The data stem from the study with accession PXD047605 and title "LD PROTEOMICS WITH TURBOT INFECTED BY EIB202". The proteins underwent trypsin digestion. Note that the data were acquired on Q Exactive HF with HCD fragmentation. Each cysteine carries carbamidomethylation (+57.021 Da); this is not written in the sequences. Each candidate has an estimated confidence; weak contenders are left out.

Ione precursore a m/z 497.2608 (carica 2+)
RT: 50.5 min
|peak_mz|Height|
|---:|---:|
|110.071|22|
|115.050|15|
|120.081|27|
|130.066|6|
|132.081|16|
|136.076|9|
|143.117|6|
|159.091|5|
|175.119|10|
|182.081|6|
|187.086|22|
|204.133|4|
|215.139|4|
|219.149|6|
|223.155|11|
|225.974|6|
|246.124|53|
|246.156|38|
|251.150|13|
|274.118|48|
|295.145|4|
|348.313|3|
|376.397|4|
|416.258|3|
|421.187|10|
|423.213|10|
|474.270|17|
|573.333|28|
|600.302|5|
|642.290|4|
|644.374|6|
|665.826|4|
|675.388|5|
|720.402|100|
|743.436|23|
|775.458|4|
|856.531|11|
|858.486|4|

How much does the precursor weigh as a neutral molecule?
992.507 Da. Working: subtract the proton mass 1.00728 from the m/z, then multiply by 2.

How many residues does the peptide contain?
It contains 8 residues.

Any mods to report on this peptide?
Modifications to report: none.

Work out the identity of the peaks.
y1 +R: 175.12
y2 +A: 246.16
y4 +ID: 474.27
y5 +V: 573.33
y6 +F: 720.40
b2 +SW: 274.12
b3 +F: 421.19
a2: 246.12
imm F: 120.08
imm W: 159.09

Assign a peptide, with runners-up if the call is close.
SWFVIDAR (prob. 0.99)

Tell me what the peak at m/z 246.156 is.
m/z 246.156 is labelled y2, which refers to the last 2 residues (AR), charge 1+.

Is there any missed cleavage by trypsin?
No.

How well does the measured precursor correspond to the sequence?
The calculated m/z is 497.2613, so the error is -0.9 ppm.

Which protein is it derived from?
Large ribosomal subunit protein uL13m (MRPL13, A0A8D3DDA6), residues 17 to 24.